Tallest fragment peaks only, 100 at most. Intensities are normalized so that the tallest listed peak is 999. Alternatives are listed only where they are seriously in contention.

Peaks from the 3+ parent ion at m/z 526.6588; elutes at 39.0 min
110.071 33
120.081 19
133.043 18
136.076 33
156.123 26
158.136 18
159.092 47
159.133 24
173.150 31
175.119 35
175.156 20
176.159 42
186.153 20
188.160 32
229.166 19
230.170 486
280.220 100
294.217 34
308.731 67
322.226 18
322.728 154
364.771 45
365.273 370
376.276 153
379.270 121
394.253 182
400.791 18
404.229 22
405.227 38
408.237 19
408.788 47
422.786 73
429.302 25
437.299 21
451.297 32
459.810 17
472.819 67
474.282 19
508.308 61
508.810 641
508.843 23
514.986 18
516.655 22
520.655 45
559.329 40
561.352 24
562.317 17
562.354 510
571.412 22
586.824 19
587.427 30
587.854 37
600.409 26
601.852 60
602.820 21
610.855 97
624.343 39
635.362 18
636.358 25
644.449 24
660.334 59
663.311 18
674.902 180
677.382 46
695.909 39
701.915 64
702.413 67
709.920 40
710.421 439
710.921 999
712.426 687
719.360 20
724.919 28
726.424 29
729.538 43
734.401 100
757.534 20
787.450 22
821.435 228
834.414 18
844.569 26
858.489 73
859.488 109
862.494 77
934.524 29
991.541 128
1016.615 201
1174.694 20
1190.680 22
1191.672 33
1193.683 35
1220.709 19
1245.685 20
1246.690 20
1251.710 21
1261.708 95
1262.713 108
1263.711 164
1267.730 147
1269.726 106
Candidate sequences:
* [TMT6plex]-K[TMT6plex]GISGDWK[TMT6plex] (99%)
Modified residues: a TMT 6/10/11-plex tag on the N-terminus, a TMT 6/10/11-plex tag on K1 and a TMT 6/10/11-plex tag on K8
Calculated mass: 1576.9546 Da
Explained intensity: 36%
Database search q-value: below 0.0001
Measured neutral mass: 1576.955 Da
Residues whose order the peaks leave open: none
Explained peaks: 376.276 (y1) | 562.354 (y2) | 677.382 (y3) | 734.401 (y4) | 821.435 (y5) | 934.524 (y6) | 991.541 (y7) | 587.427 (b1) | 294.217 (b1²⁺) | 644.449 (b2) | 322.728 (b2²⁺) | 757.534 (b3) | 379.270 (b3²⁺) | 844.569 (b4) | 422.786 (b4²⁺) | 451.297 (b5²⁺) | 1016.615 (b6) | 508.810 (b6²⁺) | 601.852 (b7²⁺) | 729.538 (a3) | 520.655 (precursor-H2O³⁺) | 159.092 (imm W) | 230.170 (whole tag)

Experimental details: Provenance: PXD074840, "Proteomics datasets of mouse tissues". The specimen is from Mus musculus. Sample conditions: strain: C57BL/6N; sex: male and female mixed in TMT set. Proteins were proteolysed with trypsin. Precursors were fragmented using HCD; instrument: Orbitrap Exploris 240.